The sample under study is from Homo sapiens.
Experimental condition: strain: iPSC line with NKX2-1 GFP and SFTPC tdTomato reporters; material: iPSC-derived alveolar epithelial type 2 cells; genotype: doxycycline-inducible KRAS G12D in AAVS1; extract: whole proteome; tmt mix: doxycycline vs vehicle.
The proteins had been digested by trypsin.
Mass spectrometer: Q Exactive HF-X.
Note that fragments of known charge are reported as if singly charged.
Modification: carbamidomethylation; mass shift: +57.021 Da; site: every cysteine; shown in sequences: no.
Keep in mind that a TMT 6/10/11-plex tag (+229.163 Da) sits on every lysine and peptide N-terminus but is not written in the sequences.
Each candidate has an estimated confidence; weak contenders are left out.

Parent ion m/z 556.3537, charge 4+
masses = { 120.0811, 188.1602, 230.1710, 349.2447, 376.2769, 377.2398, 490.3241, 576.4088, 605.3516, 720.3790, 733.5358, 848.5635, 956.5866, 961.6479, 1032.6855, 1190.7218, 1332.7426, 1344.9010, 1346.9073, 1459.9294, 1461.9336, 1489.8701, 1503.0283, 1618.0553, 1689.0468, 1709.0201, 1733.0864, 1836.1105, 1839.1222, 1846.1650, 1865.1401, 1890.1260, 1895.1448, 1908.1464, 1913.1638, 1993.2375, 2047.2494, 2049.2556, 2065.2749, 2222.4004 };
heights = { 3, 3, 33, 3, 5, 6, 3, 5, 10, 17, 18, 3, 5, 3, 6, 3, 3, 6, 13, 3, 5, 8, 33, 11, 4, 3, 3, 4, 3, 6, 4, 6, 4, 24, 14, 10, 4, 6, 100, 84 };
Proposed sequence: FLDDLKALDKK
Match probability: 99%
PTMs: only the fixed ones; Chemical formula: C92[13C]16H180N18[15N]4O26; Monoisotopic mass: 2221.3857 Da; Precursor mass error: -0.0 ppm; Share of listed intensity explained: 53%; Protein match: Syntaxin-binding protein 2 (STXBP2, Q15833); Protein positions: 576-586; Taxon: Homo sapiens; Order not shown by the fragments: L5-K6
Assignments: [(2222.4004, "prec"), (230.1710, "cleaved tag"), (1503.0283, "y7"), (733.5358, "y2"), (720.3790, "b4"), (1618.0553, "y8"), (605.3516, "b3"), (1489.8701, "b9"), (1032.6855, "y5"), (377.2398, "b1"), (1846.1650, "y10"), (376.2769, "y1"), (1190.7218, "b6"), (120.0811, "imm. F"), (349.2447, "a1"), (490.3241, "b2"), (961.6479, "y4"), (1733.0864, "y9"), (848.5635, "y3")]